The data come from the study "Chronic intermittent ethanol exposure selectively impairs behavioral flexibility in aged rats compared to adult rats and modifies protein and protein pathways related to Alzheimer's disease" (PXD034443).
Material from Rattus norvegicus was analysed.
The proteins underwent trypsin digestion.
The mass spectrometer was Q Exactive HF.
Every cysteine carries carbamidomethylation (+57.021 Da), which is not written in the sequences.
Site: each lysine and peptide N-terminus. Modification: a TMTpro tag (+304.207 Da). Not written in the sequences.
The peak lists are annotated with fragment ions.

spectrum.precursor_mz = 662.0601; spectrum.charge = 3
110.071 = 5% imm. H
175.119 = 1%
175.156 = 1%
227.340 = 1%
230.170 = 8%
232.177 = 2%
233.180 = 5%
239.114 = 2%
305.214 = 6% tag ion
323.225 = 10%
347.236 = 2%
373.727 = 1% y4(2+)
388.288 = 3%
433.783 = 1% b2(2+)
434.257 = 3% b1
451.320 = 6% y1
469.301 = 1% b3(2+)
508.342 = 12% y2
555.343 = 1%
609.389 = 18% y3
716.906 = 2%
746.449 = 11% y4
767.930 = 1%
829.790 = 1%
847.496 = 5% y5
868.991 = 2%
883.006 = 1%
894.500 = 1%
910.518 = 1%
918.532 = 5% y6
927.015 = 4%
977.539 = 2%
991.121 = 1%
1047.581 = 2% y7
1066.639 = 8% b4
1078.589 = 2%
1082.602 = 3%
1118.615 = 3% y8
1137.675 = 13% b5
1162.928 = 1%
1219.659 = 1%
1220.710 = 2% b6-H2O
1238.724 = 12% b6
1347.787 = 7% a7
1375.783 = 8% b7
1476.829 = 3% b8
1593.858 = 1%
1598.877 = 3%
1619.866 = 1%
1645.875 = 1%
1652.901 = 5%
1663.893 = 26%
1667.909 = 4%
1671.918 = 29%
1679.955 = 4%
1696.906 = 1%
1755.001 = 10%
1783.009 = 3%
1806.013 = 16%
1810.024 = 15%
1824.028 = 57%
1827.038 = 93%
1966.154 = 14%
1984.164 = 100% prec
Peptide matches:
- EKAEATHTGK, probability 99%
Mods: only the fixed ones | Monoisotopic mass: 1983.1571 Da | Explained intensity: 41% | Bonds covered: 9 of 9